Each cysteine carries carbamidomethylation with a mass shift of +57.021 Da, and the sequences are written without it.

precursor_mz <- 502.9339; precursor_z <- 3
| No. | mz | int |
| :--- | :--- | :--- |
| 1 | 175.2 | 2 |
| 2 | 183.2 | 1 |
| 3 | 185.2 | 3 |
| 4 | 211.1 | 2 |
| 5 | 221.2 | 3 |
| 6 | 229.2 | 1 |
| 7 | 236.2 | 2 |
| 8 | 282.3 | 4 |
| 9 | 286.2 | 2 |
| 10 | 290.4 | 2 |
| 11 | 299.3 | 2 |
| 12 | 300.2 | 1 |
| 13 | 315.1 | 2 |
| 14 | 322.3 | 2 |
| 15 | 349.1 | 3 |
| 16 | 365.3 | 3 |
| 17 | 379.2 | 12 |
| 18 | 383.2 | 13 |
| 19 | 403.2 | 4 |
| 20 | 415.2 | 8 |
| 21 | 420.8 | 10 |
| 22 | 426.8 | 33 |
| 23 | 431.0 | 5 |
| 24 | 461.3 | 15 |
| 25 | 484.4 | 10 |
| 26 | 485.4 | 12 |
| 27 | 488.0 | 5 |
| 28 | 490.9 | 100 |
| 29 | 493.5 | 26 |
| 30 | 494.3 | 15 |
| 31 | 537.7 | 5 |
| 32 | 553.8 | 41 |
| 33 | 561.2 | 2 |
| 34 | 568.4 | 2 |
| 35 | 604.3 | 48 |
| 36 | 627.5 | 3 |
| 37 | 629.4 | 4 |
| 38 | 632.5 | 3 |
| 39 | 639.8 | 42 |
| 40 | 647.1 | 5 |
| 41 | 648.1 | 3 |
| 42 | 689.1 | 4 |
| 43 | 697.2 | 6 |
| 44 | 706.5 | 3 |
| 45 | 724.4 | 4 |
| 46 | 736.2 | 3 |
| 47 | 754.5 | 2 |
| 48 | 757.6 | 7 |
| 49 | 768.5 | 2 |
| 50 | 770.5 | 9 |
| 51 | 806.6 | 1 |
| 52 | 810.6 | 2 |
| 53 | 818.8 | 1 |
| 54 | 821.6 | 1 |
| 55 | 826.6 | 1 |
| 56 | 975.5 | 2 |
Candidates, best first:
  EVATNAGVK(+8.01)DVETR(+10.01), very high
Calculated mass: 1505.7805 Da | Intensity explained: 43% | Backbone bonds with an ion: 8 of 13 | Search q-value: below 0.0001 | Protein: Putative universal stress protein SAV1710 (SAV1710, Q99TF3) | Protein's organism: Staphylococcus aureus | Measured neutral mass: 1505.780 Da
Ions assigned: 185.2 [y1]; 282.3 [b3-H2O]; 286.2 [y2]; 383.2 [b4-H2O or y6^2]; 415.2 [y3]; 426.8 [y12^3]; 461.3 [y8^2]; 553.8 [y10^2]; 604.3 [y11^2]; 629.4 [y5]; 639.8 [y12^2]; 724.4 [b8-H2O]

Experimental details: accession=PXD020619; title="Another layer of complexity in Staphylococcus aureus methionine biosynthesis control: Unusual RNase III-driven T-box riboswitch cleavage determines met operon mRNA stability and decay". The sample was taken from Staphylococcus aureus subsp. aureus str. Newman. Experimental condition: strain: Newman; material: cells; medium: chemically defined medium without methionine; treatment: methionine addition after methionine deprivation; dose: 10 mM methionine. Protein cleavage by trypsin. Fragment masses are of low resolution, good to about 0.5 m/z.